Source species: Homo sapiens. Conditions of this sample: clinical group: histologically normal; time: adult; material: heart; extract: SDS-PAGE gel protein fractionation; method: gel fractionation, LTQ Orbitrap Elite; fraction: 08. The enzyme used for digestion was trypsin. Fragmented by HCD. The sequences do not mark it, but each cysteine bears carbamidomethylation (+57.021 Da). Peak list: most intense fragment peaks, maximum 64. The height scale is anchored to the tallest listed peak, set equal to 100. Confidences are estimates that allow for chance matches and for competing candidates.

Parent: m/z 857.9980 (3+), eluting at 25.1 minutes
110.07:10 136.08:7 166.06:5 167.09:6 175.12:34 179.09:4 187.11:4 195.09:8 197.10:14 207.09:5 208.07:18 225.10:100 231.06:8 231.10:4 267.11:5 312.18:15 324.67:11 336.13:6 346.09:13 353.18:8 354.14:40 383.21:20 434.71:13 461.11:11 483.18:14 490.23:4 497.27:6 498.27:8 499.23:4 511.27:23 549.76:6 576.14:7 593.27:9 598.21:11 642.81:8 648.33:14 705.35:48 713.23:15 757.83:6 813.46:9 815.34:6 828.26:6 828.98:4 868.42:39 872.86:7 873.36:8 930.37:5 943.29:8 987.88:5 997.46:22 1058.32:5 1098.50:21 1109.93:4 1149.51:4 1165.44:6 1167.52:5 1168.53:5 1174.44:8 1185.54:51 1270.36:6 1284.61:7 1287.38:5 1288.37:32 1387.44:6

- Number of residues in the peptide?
  Length: 22 residues.

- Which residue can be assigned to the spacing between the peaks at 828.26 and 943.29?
  For a gap of 115.03, the match is aspartate (D), with residue mass 115.03.

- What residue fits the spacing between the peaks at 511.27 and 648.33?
  The match is histidine (H): gap 137.06, residue mass 137.06.

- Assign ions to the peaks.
  y1 +R 175.12 | y2 +H 312.18 | y3 +A 383.21 | y4 +Q 511.27 | y5 +H 648.33 | y5++ 324.67 | y6 +G 705.35 | y6++ 353.18 | y7 +Y 868.42 | y7++ 434.71 | y8 +E 997.46 | y8++ 499.23 | y9 +T 1098.50 | y9++ 549.76 | y10 +S 1185.54 | y10++ 593.27 | y11 +V 1284.61 | y11++ 642.81 | y13++ +DD 757.83 | y14++ +D 815.34 | y15++ +D 872.86 | y16++ +N[Deamidated] 930.37 | y17++ +D 987.88 | y19++ +ED 1109.93 | y20++ +E 1174.44 | y21+++ +H 828.98 | b2 +SH 225.10 | b3 +E 354.14 | b4 +E 483.18 | b5 +D 598.21 | b6 +D 713.23 | b7 +N[Deamidated] 828.26 | b8 +D 943.29 | b9 +D 1058.32 | b11 +DD 1288.37 | b12 +V 1387.44 | y8-H2O++ 490.23 | y10-H2O 1167.52 | y20-H2O++ 1165.44 | b2-H2O 207.09 | b3-H2O 336.13 | b11-H2O 1270.36 | a2 197.10 | int GH-CO 167.09 | int VS 187.11 | int GH 195.09 | int DD 231.06 | int TE 231.10 | int HE 267.11 | int DDN[Deamidated] 346.09 | int DDN[Deamidated]D 461.11 | Imm-H 110.07 | Imm-Y 136.08 | y15++ isotope 873.36 | y10-H2O isotope 1168.53

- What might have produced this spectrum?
  SHEEDDN[Deamidated]DDDDVSTEYGHQAHR
Confidence in the match: confident, 99%